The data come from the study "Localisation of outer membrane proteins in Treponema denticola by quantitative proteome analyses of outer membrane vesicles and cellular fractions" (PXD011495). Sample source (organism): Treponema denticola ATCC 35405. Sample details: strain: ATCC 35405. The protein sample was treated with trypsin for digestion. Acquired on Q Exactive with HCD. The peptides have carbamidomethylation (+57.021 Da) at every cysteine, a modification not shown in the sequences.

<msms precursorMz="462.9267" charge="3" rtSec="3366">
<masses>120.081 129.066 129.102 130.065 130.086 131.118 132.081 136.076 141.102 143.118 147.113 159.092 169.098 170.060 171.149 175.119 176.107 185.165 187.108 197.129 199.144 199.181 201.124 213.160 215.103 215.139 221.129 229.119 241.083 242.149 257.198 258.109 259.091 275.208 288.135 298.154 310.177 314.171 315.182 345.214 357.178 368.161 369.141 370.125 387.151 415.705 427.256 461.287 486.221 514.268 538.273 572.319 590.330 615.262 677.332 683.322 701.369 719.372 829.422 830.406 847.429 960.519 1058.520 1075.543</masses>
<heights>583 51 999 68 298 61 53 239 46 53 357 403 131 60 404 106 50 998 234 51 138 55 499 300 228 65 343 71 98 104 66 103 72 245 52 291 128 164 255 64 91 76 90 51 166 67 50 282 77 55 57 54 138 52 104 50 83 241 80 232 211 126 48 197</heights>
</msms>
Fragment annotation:
129.102	y1-H2O
130.086	y1-NH3
147.113	y1
159.092	immonium W
185.165	a2
213.160	b2
257.198	y2-H2O
275.208	y2
314.171	int(VVD)
357.178	int(DIQ)
369.141	int(QEE-H2O)
387.151	int(QEE)
415.705	y6-NH3²⁺
427.256	b4
461.287	y3
486.221	int(DIQE)
538.273	y8²⁺
572.319	y4-H2O
590.330	y4
701.369	y5-H2O
719.372	y5
829.422	y6-H2O
830.406	y6-NH3
847.429	y6
960.519	y7
1058.520	y8-NH3
1075.543	y8
Call: IVVDIQEEWKK
Assignment confidence: 0.99
Modified residues: none | Formula: C64H103N15O19 | Precursor mass error: +2.0 ppm | Share of listed intensity explained: 54% | Species: Treponema denticola | Observed mass: 1385.758 Da